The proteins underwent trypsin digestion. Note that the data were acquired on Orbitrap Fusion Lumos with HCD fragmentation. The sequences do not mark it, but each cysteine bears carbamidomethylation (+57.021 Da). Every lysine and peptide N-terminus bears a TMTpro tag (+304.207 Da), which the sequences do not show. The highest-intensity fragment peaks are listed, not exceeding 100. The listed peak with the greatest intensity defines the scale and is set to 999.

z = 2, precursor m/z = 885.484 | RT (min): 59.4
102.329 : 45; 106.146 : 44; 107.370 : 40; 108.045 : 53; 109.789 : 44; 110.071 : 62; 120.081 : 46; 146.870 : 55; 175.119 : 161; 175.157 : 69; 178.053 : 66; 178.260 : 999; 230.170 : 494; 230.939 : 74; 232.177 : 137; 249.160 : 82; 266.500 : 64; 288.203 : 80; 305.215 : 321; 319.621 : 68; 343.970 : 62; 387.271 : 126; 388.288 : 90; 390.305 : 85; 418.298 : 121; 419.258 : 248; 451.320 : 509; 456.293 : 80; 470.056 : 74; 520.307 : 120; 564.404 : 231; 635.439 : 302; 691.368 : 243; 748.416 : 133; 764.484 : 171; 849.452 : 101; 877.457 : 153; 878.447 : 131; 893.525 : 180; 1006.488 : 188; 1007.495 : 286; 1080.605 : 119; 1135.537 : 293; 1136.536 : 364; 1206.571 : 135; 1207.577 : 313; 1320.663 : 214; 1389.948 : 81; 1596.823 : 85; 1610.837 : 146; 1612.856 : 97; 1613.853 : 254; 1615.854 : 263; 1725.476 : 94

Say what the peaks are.
y1 451.320; y2 564.404; y3 635.439; y4 764.484; y5 893.525; b1 419.258; b2 520.307; b4 691.368; b5 877.457; b6 1006.488; b7 1135.537; b8 1206.571; a5 849.452; tag ion 305.215; b7 isotope 1136.536

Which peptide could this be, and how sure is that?
NTGNWEEALK, high, 90%

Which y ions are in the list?
y1, y2, y3, y4 and y5.